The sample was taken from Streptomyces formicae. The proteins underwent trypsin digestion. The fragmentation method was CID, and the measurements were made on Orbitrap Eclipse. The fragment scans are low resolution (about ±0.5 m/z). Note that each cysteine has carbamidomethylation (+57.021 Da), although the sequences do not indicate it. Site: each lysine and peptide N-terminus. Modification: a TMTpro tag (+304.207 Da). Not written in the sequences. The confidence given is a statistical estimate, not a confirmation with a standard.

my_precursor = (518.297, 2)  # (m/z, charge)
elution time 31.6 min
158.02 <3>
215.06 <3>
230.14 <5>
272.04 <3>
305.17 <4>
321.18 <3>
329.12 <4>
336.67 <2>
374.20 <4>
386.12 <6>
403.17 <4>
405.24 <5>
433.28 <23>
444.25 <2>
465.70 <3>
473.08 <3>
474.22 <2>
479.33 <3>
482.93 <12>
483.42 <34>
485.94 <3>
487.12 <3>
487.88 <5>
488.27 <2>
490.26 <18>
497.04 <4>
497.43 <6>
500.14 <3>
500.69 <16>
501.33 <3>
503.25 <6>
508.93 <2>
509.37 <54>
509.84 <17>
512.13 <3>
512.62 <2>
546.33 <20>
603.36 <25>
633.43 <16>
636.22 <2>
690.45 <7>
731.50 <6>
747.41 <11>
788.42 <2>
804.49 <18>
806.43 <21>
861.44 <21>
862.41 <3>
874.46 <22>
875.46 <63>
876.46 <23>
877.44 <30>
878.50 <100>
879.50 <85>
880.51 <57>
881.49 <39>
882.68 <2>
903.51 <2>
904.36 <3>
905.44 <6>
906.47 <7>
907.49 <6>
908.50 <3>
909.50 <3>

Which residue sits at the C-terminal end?
Arginine, written R.

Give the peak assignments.
- 403.17: y5
- 490.26: y6 +S
- 603.36: y7 +I
- 433.28: b1 +Q
- 546.33: b2 +I
- 633.43: b3 +S
- 690.45: b4 +G
- 747.41: b5 +G
- 804.49: b6 +G
- 861.44: b7 +G
- 158.02: y1-NH3
- 215.06: y2-NH3
- 329.12: y4-NH3
- 386.12: y5-NH3
- 405.24: a1
- 509.37: precursor-H2O++
- 862.41: b7 13C

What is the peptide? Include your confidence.
QISGGGGR, 99%

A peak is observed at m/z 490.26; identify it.
The ion y6 accounts for m/z 490.26: the last 6 residues (SGGGGR), charge 1+.

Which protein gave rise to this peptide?
Putative membrane protein (KY5_3753c, A0A291QAQ0), residues 86 to 93.

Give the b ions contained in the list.
b1, b2, b3, b4, b5, b6 and b7.